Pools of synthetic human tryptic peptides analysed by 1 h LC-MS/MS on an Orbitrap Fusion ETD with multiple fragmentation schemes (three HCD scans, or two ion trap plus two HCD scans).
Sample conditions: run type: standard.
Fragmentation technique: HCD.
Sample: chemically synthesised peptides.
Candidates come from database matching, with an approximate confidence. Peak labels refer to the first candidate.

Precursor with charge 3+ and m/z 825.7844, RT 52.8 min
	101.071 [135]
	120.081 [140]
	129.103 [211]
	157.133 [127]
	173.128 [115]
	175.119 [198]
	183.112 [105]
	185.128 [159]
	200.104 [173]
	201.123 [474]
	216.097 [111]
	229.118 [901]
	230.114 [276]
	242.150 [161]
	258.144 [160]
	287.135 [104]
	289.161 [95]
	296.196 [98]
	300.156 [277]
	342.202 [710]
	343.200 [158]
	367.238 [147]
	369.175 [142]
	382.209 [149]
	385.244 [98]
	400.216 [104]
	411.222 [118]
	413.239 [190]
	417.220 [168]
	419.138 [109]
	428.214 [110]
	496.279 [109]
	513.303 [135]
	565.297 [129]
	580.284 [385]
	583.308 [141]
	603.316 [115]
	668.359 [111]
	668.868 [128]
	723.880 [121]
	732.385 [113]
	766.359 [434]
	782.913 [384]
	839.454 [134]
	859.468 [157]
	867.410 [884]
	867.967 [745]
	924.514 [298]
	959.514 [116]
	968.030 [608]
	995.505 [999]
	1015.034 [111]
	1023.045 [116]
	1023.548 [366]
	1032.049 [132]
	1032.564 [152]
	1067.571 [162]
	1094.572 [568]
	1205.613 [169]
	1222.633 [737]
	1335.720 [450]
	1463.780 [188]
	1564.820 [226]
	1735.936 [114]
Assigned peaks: {"175.12": "y_1 +R", "289.16": "y_2 +N", "417.22": "y_3 +Q", "580.28": "y_4 +Y", "766.36": "y_5 +W", "867.41": "y_6 +T", "995.51": "y_7 +K", "1094.57": "y_8 +V", "1222.63": "y_9 +Q", "1335.72": "y_10 +L", "668.36": "y_10++", "1463.78": "y_11 +Q", "732.39": "y_11++", "1564.82": "y_12 +T", "782.91": "y_12++", "839.45": "y_13++ +L", "867.97": "y_14++ +G", "924.51": "y_15++ +L", "968.03": "y_16++ +S", "1032.05": "y_17++ +Q", "1067.57": "y_18++ +A", "229.12": "b_2 +LD", "342.20": "b_3 +L", "413.24": "b_4 +A", "1205.61": "y_9-NH3", "723.88": "y_11-NH3++", "959.51": "y_16-NH3++", "1023.05": "y_17-H2O++", "1023.55": "y_17-NH3++", "201.12": "a_2", "385.24": "a_4", "157.13": "internal LA-CO", "185.13": "internal LA", "200.10": "internal AQ", "216.10": "internal QS", "230.11": "internal TQ", "242.15": "internal QL", "258.14": "internal SLG", "287.14": "internal AQS", "300.16": "internal DLA", "343.20": "internal LTQ", "400.22": "internal LAQS", "428.21": "internal DLAQ", "101.07": "Q immonium"}
Leading candidate: LDLAQSLGLTQLQVKTWYQNR, confident, 99%
Chemical formula: C111H179N31O33 | Theoretical neutral mass: 2474.3282 Da | Precursor error: +1.3 ppm | Bonds covered: 19 of 20